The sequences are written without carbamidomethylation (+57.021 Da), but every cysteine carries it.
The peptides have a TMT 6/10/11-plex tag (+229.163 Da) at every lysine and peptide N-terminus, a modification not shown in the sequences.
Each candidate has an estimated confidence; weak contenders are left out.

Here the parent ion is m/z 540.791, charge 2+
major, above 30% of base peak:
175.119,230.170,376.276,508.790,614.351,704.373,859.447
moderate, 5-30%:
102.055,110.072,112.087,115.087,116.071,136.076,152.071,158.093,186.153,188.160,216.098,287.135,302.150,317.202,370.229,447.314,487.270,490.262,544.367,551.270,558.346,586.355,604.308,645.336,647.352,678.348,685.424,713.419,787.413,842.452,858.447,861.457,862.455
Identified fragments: y1 at 175.119, tag ion at 230.170, prec-CH4SO²⁺ at 508.790, b4-CH4SO at 614.351, y6 at 704.373, b5-CH4SO at 713.419, b2-CH4SO at 370.229, y1-NH3 at 158.093, y2-NH3 at 287.135, internal GPF at 302.150, R-NH3 immonium at 112.087, b4 at 678.348, y5 at 647.352, E immonium at 102.055
Top candidate: M(+15.99)GPFVER
Confidence in the match: almost certain, 99%
Modified residues: oxidation on M1; Molecular formula: C45[13C]4H78N11[15N]O13S; Calculated monoisotopic mass: 1079.5637 Da; Matched intensity: 52%; Bonds covered: 4 of 6; Source protein: EH domain-containing protein 2 (Ehd2, Q8BH64); Residues: 419-425; Order not shown by the fragments: P3-F4, V5-E6

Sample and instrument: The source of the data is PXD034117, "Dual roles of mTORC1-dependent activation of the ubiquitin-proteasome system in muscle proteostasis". Sample: Mus musculus. Sample details: material: skeletal muscle. Protein cleavage by trypsin. The instrument was Q Exactive HF.